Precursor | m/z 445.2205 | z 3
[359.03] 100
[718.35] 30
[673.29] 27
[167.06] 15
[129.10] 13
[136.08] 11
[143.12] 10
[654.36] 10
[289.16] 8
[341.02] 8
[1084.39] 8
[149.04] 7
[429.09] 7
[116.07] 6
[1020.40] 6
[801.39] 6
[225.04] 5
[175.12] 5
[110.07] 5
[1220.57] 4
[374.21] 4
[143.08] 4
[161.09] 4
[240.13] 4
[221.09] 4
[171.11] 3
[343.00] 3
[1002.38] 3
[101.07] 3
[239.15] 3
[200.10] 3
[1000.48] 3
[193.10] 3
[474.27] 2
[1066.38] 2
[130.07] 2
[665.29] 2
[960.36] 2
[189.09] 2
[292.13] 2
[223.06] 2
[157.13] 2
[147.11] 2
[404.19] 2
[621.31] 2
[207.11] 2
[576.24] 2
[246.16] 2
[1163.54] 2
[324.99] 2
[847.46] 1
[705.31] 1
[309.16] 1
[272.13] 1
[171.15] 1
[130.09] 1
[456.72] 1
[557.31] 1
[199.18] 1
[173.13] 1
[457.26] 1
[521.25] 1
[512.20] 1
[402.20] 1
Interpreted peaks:
ion	m/z
y1	175.12
y2	289.16
y3	404.19
y5	576.24
y6	673.29
y7	801.39
y9	1000.48
y10	1163.54
y11	1220.57
b2	171.11
y2-NH3	272.13
a2	143.12
internal-GYA	292.13
immonium Q	101.07
immonium Y	136.08
Candidate: LGYAQKPGDDNR
Confidence: almost certain
Modified residues: none
Formula: C56H88N18O20
Theoretical neutral mass: 1332.6422 Da
Explained intensity: 23%
Bond coverage: 9 of 11
Protein's organism: Trypanosoma brucei
Order taken from the database: A4-Q5, G8-D9

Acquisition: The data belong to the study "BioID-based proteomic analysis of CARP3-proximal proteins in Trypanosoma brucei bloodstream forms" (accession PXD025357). Origin (species): Trypanosoma brucei. Conditions of this sample: material: cells; time: bloodstream form. Protease: trypsin. Acquired on Q Exactive. Note that fragments of known charge are reported as if singly charged.